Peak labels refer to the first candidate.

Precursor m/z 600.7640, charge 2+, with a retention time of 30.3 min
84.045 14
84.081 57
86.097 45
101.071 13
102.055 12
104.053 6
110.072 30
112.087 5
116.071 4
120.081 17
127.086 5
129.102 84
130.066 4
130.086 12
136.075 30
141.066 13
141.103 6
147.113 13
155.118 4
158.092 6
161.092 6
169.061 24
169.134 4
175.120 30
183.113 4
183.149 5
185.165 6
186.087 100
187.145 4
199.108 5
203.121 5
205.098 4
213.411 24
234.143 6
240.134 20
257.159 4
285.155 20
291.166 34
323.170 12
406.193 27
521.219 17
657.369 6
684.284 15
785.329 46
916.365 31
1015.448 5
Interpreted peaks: 147.113 [y_1], 234.143 [y_2], 291.166 [y_3], 406.193 [y_4], 521.219 [y_5], 684.284 [y_6], 785.329 [y_7], 916.365 [y_8], 1015.448 [y_9], 186.087 [b_2], 285.155 [b_3], 129.102 [y_1-H2O], 130.086 [y_1-NH3], 169.061 [b_2-NH3], 158.092 [a_2], 257.159 [a_3], 84.081 [K-NH3 immonium], 104.053 [M immonium], 136.075 [Y immonium]
Potential peptides:
1) ANVMTYDDGSK [near certain]
Modifications: none
Calculated monoisotopic mass: 1199.5129 Da
Share of listed intensity explained: 64%
Order not fixed by the main ion series: A1-N2

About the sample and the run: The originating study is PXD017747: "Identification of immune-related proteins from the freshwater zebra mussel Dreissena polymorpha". The specimen is from Dreissena polymorpha. Digestion protease: trypsin. Instrument for these spectra: Q Exactive HF.